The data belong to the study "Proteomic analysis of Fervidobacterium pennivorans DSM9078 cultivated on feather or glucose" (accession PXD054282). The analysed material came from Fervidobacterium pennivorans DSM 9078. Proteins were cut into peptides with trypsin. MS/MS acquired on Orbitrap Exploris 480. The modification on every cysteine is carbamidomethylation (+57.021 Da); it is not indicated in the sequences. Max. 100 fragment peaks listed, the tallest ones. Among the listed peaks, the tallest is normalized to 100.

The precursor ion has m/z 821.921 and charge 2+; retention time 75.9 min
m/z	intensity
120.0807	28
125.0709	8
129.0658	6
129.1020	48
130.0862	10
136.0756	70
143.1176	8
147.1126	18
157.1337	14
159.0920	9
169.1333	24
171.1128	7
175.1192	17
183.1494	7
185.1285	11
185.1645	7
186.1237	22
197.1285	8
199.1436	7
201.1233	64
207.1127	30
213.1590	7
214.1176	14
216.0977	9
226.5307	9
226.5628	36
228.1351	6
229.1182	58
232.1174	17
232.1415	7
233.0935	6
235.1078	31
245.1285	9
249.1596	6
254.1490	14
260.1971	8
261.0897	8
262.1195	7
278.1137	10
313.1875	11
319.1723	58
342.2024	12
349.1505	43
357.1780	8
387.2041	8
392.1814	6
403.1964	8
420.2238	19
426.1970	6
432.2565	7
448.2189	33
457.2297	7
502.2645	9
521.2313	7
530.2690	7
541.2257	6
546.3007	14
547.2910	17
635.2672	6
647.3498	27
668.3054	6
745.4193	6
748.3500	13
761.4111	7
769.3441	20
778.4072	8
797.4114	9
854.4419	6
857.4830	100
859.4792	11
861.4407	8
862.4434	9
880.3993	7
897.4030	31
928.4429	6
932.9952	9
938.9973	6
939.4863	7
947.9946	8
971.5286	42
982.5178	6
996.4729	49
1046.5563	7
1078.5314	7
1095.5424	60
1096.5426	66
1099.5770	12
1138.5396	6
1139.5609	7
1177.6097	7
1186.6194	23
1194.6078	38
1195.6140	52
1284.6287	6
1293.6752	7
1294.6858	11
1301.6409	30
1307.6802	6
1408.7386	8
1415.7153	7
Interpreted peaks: 857.4830 = y8, 201.1233 = a2, 319.1723 = y3, 229.1182 = b2, 971.5286 = y9, 1301.6409 = y12, 647.3498 = y6, 1186.6194 = y11, 769.3441 = b7-NH3, 175.1192 = y1, 546.3007 = y5, 342.2024 = b3, 1099.5770 = y10, 432.2565 = y4, 457.2297 = b4, 232.1415 = y2, 1284.6287 = y12-NH3
Leading candidate: DILDSQNPITNISGR
Confidence in the match: confident
Share of listed intensity explained: 29%
Backbone bonds with an ion: 12 of 14
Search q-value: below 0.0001
Protein match: Uncharacterized protein (Ferpe_1790, H9UEA0)
Measured neutral mass: 1641.827 Da
Specificity: one end was not made by the enzyme
Order not fixed by the main ion series: D1-I2, P8-I9